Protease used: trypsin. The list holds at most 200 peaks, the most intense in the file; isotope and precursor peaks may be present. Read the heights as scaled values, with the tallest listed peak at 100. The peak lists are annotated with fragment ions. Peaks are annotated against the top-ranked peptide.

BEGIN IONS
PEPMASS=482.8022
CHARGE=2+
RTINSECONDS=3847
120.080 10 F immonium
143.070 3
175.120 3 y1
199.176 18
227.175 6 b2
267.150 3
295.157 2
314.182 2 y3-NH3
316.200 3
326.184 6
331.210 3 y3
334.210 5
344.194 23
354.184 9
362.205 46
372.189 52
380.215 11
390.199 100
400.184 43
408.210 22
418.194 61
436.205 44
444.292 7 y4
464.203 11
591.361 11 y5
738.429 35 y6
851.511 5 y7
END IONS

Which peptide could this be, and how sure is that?
LLFFIGVR
Reliability: near certain, 99%
Competing matches: none close

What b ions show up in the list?
b2.